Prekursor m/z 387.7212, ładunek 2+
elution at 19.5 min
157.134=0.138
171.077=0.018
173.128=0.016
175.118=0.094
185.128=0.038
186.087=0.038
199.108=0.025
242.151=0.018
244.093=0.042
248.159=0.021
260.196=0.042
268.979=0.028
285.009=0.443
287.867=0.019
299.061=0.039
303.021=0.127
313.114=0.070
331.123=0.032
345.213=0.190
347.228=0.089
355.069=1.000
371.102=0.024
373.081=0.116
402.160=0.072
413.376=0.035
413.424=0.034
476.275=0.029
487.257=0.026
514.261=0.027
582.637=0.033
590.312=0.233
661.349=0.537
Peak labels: 260.196 -> y(2); 347.228 -> y(3); 476.275 -> y(4); 590.312 -> y(5); 661.349 -> y(6); 185.128 -> b(2); 157.134 -> a(2); 313.114 -> int(NES-H2O); 331.123 -> int(NES); 402.160 -> int(ANES)
Peptide: IANESLK
Certainty: firm
Mods: none
Elemental formula: C33H59N9O12
Monoisotopic mass: 773.4283 Da
Error: -0.6 ppm
Intensity explained: 35%

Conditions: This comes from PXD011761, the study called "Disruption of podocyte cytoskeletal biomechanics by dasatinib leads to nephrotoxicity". Biological source: Mus musculus. Experimental condition: strain: conditionally immortalized mouse podocyte line; material: differentiated podocytes (cultured cells); treatment: dasatinib; dose: 2 µM; time: 1 h treatment; extract: phosphotyrosine immunoprecipitation, in-gel trypsin digest. Protein digestion was performed with trypsin. Spectrometer: Q Exactive.